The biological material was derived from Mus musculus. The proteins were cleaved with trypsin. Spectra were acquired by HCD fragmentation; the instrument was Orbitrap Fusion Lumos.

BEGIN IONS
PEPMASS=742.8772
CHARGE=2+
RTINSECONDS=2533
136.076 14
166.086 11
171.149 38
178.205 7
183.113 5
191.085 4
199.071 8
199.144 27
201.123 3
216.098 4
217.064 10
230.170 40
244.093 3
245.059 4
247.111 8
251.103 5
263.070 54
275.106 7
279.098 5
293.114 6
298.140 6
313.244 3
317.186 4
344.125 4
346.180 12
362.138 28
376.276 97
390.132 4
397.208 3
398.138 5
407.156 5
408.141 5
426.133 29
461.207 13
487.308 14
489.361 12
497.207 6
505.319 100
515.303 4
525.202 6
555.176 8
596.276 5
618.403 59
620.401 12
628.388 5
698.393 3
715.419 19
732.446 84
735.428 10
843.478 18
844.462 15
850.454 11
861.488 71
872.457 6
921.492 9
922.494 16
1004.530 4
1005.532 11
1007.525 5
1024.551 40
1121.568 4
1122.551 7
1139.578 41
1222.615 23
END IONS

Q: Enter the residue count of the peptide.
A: It contains 10 residues.

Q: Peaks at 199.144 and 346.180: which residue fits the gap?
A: The gap is 147.036, which matches methionine (M) with oxidation, residue mass 147.035.

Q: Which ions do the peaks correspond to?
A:
mz,ion
505.319,y2+
376.276,y1+
732.446,y4+
861.488,y5+
618.403,y3+
263.070,internal-M[Oxidation]D
1139.578,y7+
230.170,whole tag
1024.551,y6+
171.149,a2+
426.133,internal-M[Oxidation]DY
362.138,internal-VM[Oxidation]D
199.144,b2+
1222.615,y8-CH4SO+
715.419,y4-NH3+
843.478,y5-H2O+
844.462,y5-NH3+
136.076,Imm-Y
487.308,y2-H2O+
461.207,b4+
346.180,b3+
247.111,internal-VM[Oxidation]
555.176,internal-M[Oxidation]DYE
1122.551,y7-NH3+
293.114,internal-YE
525.202,internal-VM[Oxidation]DY
251.103,internal-DY-CO
1007.525,y6-NH3+
279.098,internal-DY
407.156,internal-YEN
408.141,internal-DYE
1121.568,y7-H2O+
390.132,internal-DYE-H2O
216.098,internal-EN-CO
244.093,internal-EN
397.208,b4-CH4SO+

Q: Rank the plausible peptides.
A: VVM[Oxidation]DYENLEK[TMT6plex]
Reliability: 99%

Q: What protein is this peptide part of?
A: Purine nucleoside phosphorylase (Pnp, P23492), residues 245 to 254; the same sequence is also encoded elsewhere (other genes: 1).

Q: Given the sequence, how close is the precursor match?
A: Using the theoretical m/z of 742.8788, one obtains an error of -2.2 ppm.

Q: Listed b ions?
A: b2, b3 and b4.